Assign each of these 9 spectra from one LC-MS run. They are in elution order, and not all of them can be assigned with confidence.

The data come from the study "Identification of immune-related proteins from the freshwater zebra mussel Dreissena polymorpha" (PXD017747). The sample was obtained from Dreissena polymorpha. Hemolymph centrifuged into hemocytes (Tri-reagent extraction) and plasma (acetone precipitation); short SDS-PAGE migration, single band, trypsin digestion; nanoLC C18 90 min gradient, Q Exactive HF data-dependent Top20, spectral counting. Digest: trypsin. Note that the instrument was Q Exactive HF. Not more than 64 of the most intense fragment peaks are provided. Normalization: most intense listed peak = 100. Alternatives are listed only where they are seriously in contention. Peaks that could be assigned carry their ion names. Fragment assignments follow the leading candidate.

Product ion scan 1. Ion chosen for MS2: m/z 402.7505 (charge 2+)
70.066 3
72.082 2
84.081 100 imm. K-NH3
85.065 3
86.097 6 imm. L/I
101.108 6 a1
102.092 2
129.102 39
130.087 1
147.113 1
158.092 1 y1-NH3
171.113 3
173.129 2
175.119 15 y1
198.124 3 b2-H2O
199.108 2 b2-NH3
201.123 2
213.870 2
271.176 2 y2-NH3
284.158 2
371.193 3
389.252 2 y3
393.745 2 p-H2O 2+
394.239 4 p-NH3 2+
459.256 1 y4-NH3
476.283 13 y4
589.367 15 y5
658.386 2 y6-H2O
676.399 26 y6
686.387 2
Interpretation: KSLSTIR 95%
PTMs: none; Monoisotopic mass: 803.4865 Da; Bond coverage: 5 of 6; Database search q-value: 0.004; Measured neutral mass: 803.486 Da

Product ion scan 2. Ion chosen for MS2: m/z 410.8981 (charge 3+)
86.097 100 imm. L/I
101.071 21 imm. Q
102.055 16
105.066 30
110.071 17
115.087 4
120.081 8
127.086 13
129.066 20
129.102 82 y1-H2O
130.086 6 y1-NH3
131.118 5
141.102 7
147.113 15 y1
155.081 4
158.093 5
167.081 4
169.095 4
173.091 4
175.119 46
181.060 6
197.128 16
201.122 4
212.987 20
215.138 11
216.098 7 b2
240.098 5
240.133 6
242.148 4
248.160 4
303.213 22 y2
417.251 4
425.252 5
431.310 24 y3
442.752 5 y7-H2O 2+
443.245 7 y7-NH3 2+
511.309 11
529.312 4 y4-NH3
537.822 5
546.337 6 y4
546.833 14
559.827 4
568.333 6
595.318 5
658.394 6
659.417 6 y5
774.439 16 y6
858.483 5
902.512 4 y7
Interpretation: SQIQDIDKRK 99%
PTMs: none; Monoisotopic mass: 1229.6728 Da; Bond coverage: 8 of 9; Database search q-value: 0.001; Measured neutral mass: 1229.672 Da

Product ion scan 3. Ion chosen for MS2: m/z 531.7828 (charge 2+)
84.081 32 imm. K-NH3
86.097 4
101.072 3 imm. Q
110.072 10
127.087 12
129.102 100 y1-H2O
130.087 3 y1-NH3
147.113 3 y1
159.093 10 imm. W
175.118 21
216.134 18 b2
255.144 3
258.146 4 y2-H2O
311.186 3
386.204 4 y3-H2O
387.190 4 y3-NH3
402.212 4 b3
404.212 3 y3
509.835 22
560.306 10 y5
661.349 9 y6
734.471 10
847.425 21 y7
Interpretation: SKWTGVQEK 95%
PTMs: none; Monoisotopic mass: 1061.5506 Da; Bond coverage: 5 of 8; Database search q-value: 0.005; Measured neutral mass: 1061.551 Da

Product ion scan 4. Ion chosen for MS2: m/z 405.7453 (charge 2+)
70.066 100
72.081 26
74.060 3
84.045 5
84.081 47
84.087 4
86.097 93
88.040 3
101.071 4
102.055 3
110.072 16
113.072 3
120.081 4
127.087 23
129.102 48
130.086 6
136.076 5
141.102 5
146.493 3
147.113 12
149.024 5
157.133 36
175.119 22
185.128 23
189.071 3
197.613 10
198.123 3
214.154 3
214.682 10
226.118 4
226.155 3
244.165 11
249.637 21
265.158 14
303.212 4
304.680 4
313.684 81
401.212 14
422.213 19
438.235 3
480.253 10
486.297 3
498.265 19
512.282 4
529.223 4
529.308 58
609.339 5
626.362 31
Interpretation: unknown
Measured neutral mass: 809.476 Da

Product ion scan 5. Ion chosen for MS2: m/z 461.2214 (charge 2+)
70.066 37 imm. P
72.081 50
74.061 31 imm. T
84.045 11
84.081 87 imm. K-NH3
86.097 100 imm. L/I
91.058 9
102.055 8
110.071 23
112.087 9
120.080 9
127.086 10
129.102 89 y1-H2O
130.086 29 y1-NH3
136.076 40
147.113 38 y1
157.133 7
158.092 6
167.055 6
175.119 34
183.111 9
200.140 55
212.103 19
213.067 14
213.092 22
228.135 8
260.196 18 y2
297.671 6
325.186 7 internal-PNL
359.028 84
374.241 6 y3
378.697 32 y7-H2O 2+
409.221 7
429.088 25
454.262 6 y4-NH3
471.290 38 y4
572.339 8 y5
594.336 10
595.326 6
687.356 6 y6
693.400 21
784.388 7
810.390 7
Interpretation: M(ox)SDTPNLK 98%
PTMs: oxidation on M1; Monoisotopic mass: 920.4273 Da; Bond coverage: 6 of 7; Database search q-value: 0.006; Measured neutral mass: 920.428 Da

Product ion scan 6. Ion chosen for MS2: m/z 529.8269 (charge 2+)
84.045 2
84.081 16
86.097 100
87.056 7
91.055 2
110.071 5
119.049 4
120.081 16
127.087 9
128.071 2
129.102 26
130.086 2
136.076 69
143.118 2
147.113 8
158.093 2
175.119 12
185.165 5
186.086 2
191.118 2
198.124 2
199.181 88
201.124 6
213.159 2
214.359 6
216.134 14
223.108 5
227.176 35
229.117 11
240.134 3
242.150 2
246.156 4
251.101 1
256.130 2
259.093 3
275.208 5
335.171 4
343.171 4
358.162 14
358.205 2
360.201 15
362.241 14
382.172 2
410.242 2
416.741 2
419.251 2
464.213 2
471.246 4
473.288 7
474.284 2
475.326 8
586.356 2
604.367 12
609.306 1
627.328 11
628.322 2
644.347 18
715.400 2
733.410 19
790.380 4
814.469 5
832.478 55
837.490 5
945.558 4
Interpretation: unknown
Measured neutral mass: 1057.639 Da

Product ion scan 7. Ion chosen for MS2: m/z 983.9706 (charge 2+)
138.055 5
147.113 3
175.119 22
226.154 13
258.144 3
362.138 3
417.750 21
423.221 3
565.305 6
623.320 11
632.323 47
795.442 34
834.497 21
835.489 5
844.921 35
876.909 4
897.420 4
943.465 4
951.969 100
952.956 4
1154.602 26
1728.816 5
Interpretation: unknown
Measured neutral mass: 1965.927 Da

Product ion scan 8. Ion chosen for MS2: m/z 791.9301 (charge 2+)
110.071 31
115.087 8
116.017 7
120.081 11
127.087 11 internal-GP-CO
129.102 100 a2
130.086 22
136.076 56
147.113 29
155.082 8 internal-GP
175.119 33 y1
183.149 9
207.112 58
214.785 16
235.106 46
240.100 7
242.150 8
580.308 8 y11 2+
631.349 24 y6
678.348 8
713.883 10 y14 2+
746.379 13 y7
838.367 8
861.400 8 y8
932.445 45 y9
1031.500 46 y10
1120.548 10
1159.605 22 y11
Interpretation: GVGPIKVADDGNTLAR 99%
PTMs: none; Monoisotopic mass: 1581.8475 Da; Bond coverage: 8 of 15; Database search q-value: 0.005; Measured neutral mass: 1581.846 Da

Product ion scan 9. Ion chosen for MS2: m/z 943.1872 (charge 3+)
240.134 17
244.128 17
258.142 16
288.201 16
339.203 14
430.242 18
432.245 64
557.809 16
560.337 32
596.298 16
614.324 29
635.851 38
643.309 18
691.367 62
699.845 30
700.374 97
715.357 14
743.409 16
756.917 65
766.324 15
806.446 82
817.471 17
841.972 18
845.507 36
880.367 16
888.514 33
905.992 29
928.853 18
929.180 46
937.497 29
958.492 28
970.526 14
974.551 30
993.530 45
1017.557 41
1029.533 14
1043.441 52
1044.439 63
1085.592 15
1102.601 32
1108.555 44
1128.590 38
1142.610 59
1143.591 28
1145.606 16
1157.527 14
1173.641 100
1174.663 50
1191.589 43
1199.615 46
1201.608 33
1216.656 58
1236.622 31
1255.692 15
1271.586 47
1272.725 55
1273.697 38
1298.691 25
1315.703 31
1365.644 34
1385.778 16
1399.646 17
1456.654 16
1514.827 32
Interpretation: unassigned
Measured neutral mass: 2826.540 Da